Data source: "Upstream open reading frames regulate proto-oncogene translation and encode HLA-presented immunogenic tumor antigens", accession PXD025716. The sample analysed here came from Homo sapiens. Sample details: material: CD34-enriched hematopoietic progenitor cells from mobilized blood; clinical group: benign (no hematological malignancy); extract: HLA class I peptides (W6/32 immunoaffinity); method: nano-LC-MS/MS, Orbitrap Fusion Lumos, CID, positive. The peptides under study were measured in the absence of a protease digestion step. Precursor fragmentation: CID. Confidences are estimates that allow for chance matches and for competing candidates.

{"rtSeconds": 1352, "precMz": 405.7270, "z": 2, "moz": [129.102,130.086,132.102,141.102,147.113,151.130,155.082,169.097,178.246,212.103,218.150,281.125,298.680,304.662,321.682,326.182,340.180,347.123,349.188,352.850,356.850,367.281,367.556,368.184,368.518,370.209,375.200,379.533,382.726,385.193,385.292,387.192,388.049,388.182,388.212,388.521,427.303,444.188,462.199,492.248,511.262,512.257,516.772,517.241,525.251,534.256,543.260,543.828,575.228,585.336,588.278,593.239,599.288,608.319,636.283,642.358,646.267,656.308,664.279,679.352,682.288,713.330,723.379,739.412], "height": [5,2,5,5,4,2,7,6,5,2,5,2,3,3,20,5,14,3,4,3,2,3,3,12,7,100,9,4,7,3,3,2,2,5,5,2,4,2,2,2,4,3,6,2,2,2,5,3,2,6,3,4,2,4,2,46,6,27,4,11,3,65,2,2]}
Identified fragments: y1 +L 132.102, y5 585.336, y6 +G 642.358, y6^2 321.682, y7 +P 739.412, y7^2 370.209, b2 +AP 169.097, b6 608.319, b6^2 304.662, b7 +A 679.352, b7^2 340.180, a2 141.102
Ranked matches:
  APGPREAL - 0.99
Modifications: none; Formula: C35H59N11O11; Theoretical neutral mass: 809.4396 Da; Backbone bonds with an ion: 5 of 7; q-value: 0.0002; Observed mass: 809.439 Da; Residues whose order the peaks leave open: P4-E6
Further peaks fit a co-eluting peptide: PGGSYMAK/2 at m/z 405.69, with y1 147.113, b2 155.082, b3 212.103, y2 218.150, y3 349.188, b5 462.199, y4 512.257, b6 593.239, y5 599.288, y6 656.308, b7 664.279, y7 713.330